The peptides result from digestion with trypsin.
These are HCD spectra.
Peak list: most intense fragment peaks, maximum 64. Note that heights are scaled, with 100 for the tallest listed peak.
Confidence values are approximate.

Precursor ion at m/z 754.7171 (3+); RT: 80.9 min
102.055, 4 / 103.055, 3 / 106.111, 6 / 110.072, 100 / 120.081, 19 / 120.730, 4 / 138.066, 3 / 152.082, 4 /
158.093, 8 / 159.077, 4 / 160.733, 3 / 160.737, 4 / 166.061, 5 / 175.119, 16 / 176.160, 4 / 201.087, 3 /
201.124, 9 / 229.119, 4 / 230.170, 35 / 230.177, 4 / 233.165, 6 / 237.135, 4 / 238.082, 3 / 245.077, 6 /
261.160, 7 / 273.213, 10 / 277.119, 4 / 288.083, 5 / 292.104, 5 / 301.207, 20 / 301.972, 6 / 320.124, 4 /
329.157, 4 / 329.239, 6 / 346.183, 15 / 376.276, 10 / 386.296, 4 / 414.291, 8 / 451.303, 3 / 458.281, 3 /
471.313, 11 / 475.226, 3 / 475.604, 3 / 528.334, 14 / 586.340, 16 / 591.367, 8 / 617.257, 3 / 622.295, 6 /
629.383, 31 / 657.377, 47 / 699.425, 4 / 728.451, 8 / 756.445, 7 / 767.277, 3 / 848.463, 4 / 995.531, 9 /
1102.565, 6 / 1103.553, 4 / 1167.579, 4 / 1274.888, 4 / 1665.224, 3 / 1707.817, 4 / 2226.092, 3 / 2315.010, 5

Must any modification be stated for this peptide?
Yes, specifically a TMT 6/10/11-plex tag on the N-terminus.

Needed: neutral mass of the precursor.
2261.129 Da, i.e. (m/z − 1.00728) × 3.

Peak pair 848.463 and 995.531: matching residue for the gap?
The difference is 147.068, which corresponds to phenylalanine (F), residue mass 147.068.

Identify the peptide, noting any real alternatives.
[+229.1629]-AIGGEVHSDGDFLLFEGNR [0.99]

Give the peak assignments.
m/z 175.119: y1
m/z 346.183: y3
m/z 475.226: y4
m/z 622.295: y5
m/z 848.463: y7
m/z 995.531: y8
m/z 1167.579: y10
m/z 301.207: b1
m/z 414.291: b2
m/z 471.313: b3
m/z 528.334: b4
m/z 657.377: b5
m/z 756.445: b6
m/z 158.093: y1-NH3
m/z 329.157: y3-NH3
m/z 273.213: a1
m/z 386.296: a2
m/z 629.383: a5
m/z 728.451: a6
m/z 201.124: internal EV-CO
m/z 229.119: internal EV
m/z 233.165: internal FL-CO
m/z 237.135: internal VH
m/z 261.160: internal FL
m/z 277.119: internal FE
m/z 288.083: internal DGD
m/z 320.124: internal GDF
m/z 102.055: Imm-E
m/z 110.072: Imm-H
m/z 120.081: Imm-F
m/z 230.170: whole tag

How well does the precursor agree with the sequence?
Theoretical m/z = 754.7166, thus error = +0.7 ppm.

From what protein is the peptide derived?
Transcription elongation factor SPT5 (Spt5, Q9V460), residues 387 to 405.

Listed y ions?
y1, y3, y4, y5, y7, y8 and y10.